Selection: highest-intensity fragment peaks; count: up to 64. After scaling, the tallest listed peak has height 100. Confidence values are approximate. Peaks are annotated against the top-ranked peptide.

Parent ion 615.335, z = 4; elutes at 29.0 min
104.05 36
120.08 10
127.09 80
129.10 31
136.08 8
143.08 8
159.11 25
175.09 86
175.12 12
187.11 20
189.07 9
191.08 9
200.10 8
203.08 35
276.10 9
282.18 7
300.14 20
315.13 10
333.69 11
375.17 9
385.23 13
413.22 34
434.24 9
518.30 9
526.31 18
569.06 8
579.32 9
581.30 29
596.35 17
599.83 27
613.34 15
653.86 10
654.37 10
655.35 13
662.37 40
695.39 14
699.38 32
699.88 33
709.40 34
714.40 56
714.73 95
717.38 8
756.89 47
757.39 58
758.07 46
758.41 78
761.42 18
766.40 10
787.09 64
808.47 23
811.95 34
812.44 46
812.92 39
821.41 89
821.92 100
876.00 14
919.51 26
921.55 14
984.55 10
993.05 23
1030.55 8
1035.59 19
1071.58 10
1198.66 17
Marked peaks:
mz,ion
175.12,y_1
333.69,y_5 2+
596.35,y_10 2+
653.86,y_11 2+
761.42,y_13 2+
811.95,y_14 2+
876.00,y_15 2+
919.51,y_16 2+
613.34,y_16 3+
993.05,y_17 2+
662.37,y_17 3+
695.39,y_18 3+
714.40,y_19 3+
758.07,y_20 3+
787.09,y_21 3+
187.11,b_2
375.17,b_4
709.40,y_12-NH3 2+
300.14,b_3-H2O
717.38,b_14-H2O 2+
159.11,a_2
276.10,internal-SMG
104.05,M immonium
120.08,F immonium
136.08,Y immonium
714.73,y_19 3+ isotope
758.41,y_20 3+ isotope
Assignment: VSMGVFSKTSKDALILDRYATR (0.99)
Modified residues: none
Explained intensity: 43%
Backbone bonds with an ion: 13 of 21
Another precursor seems to contribute: AMEDAQYNLVKFTSAR, charge 3, m/z 615.31; its peaks: b_2 203.08, y_4 434.24, y_5 581.30, y_7 808.47, y_8 921.55, y_9 1035.59, y_10 1198.66

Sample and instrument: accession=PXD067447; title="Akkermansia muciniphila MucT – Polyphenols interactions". Source species: Akkermansia muciniphila ATCC BAA-835. Experimental condition: strain: MucT (ATCC BAA-835); material: cells; medium: basal medium; treatment: vehicle control; time: 21 h. The digesting enzyme was trypsin. Mass spectrometer: Orbitrap Exploris 480. Fragmentation method: HCD.